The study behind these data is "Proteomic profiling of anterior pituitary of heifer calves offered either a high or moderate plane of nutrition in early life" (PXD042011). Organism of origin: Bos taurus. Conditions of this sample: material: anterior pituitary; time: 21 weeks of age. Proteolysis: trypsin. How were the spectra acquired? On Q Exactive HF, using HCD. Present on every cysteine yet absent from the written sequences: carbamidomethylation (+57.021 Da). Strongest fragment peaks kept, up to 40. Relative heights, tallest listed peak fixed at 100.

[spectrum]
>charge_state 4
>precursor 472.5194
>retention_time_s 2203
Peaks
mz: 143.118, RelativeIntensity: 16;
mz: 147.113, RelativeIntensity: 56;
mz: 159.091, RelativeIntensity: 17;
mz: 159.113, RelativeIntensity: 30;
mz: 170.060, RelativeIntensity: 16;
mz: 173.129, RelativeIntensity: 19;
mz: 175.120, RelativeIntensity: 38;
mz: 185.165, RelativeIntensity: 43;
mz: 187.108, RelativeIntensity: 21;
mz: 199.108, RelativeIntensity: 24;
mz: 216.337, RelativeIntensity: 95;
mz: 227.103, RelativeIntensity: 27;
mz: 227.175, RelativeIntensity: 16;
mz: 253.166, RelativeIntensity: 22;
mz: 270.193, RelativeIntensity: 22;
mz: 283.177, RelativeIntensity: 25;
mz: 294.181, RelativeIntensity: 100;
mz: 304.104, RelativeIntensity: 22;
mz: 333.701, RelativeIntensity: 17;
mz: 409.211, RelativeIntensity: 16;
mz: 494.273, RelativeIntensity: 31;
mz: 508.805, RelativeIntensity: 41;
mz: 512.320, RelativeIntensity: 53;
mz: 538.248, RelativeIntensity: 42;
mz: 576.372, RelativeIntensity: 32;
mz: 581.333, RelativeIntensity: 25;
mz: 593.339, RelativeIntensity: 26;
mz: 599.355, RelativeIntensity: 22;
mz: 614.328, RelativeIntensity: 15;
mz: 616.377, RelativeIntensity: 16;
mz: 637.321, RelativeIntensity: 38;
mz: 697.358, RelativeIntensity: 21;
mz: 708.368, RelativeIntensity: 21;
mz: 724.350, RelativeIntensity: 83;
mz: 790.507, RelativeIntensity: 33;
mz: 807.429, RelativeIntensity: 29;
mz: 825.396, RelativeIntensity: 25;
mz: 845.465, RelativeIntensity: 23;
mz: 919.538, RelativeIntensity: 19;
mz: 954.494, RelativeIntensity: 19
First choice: LRLESQGSPETLTSLKK
Assignment confidence: near certain, 99%
Chemical formula: C81H143N23O28
Calculated mass: 1886.0473 Da
Precursor error: +0.6 ppm
Matched intensity: 28%
Cleavages seen: 9 of 16
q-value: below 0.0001
Source protein: Very-long-chain (3R)-3-hydroxyacyl-CoA dehydratase 3 (HACD3, A7YY55)
Protein positions: 131-147
Neutral mass: 1886.048 Da
Residues the ladder does not order: L1-R2, L3-E4, Q6-S8, T11-L12, S14-K16
Ion assignments: {"y1": 147.113, "y4(3+)": 159.113, "b2-17": 253.166, "b2": 270.193, "y9(2+)": 508.805, "b4": 512.320, "y5": 576.372, "b5-18": 581.333, "b5": 599.355, "y7": 790.507, "y8": 919.538}
Probably mixed in: HKLDVTSVEDFK (3+), giving y2 294.181, y3 409.211, b4 494.273, y4 538.248, b5 593.339, y5 637.321, y6 724.350, y7 825.396